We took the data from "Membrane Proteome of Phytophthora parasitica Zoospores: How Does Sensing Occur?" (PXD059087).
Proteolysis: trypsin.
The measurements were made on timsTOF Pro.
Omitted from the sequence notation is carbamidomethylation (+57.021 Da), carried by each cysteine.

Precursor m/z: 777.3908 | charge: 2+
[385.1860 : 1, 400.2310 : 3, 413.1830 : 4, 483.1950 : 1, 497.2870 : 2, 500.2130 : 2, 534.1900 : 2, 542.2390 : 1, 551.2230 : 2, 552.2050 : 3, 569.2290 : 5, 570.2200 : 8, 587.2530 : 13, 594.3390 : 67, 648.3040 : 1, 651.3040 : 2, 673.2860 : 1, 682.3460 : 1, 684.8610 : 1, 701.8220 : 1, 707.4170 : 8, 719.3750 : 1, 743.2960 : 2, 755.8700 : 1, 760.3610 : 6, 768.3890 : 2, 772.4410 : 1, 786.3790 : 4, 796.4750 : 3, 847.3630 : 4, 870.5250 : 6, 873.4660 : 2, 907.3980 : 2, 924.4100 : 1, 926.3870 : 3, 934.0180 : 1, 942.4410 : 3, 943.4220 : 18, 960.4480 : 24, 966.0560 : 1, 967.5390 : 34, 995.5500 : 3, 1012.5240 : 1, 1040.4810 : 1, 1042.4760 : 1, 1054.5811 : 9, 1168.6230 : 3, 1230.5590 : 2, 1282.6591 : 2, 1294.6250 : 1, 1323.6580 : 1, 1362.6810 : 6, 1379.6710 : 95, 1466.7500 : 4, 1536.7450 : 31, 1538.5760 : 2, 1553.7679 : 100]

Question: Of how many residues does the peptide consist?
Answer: Residue count: 15.

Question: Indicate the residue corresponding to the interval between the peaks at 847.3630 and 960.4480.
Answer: The match is leucine or isoleucine (L/I): gap 113.0850, residue mass 113.0841.

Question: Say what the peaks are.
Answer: [(400.2310, "y4"), (497.2870, "y5"), (594.3390, "y6"), (707.4170, "y7"), (967.5390, "y9"), (1054.5811, "y10"), (1168.6230, "y11"), (1282.6591, "y12"), (1466.7500, "y14"), (500.2130, "b5"), (587.2530, "b6"), (847.3630, "b8"), (960.4480, "b9"), (1379.6710, "b14"), (1362.6810, "y13-NH3"), (569.2290, "b6-H2O"), (570.2200, "b6-NH3"), (942.4410, "b9-H2O"), (943.4220, "b9-NH3"), (1040.4810, "b10-NH3"), (768.3890, "parent-H2O++"), (413.1830, "internal-SPNN")]

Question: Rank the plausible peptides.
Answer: SSPNNSPYLPPPAGR
Confidence in the match: high, 99%